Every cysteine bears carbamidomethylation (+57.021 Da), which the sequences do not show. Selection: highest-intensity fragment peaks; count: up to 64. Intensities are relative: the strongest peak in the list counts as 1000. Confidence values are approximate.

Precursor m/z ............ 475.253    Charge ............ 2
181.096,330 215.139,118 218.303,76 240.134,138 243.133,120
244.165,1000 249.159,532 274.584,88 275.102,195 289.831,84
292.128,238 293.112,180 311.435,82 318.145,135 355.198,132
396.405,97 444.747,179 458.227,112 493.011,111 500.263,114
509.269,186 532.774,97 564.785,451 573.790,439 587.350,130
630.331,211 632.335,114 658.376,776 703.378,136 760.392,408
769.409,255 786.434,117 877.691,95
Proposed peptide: YQTALEPK
Match confidence: good
Molecular formula: C43H68N10O14
Calculated mass: 948.4916 Da
Matched intensity: 36%
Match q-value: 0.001
Species: Chaetomium thermophilum
Precursor neutral mass: 948.491 Da
Order not shown by the fragments: T3-E6, P7-K8
Peak labels: 244.165 y2, 275.102 b2-NH3, 292.128 b2, 355.198 y3-H2O, 658.376 y6, 769.409 y7-NH3, 786.434 y7

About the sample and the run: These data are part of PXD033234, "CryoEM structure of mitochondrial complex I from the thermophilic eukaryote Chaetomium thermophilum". Material from Thermochaetoides thermophila was analysed. Sample conditions: material: purified mitochondrial complex I. Digestion of the proteins employed trypsin. Data were collected with HCD fragmentation on Orbitrap Fusion Lumos.